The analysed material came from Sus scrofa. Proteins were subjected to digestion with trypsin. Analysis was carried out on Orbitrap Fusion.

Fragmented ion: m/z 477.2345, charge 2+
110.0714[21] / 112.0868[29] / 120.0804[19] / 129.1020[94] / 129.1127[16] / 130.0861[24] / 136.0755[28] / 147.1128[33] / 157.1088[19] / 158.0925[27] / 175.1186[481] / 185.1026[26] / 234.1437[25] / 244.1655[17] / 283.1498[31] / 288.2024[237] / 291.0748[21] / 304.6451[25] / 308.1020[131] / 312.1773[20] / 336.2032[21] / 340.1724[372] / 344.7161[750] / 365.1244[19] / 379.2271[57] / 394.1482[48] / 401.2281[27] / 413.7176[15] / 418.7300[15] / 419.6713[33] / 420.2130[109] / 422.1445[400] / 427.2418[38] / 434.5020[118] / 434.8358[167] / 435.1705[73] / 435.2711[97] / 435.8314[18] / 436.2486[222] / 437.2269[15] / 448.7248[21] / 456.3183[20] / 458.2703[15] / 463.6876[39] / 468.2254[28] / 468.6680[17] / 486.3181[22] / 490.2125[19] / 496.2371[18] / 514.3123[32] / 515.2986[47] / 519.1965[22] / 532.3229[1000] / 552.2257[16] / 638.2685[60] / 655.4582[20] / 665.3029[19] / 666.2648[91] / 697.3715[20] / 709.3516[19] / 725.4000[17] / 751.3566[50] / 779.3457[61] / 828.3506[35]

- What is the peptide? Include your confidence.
  GGC[+47.9847]RPFLR
Est. probability: 90%

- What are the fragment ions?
  175.1186 y1; 288.2024 y2; 435.2711 y3; 532.3229 y4; 344.7161 y5^2+; 420.2130 y6^2+; 448.7248 y7^2+; 422.1445 b4; 519.1965 b5; 666.2648 b6; 779.3457 b7; 157.1088 y1-H2O; 158.0925 y1-NH3; 514.3123 y4-H2O; 515.2986 y4-NH3; 336.2032 y5-NH3^2+; 394.1482 a4; 638.2685 a6; 751.3566 a7; 468.2254 p-H2O^2+; 308.1020 internal-C[+47.9847]R; 365.1244 internal-GC[+47.9847]R; 401.2281 internal-RPF; 552.2257 internal-C[+47.9847]RPF; 112.0868 Imm-R-NH3; 120.0804 Imm-F; 129.1127 Imm-R

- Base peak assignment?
  The signal at m/z 532.3229 corresponds to y4, namely the last 4 residues (PFLR), charge 1+.

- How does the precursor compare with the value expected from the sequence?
  The calculated m/z equals 477.2347; accordingly, the error equals -0.5 ppm.

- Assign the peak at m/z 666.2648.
  The peak at m/z 666.2648 is assigned to b6, which represents the first 6 residues (GGCRPF), charge 1+.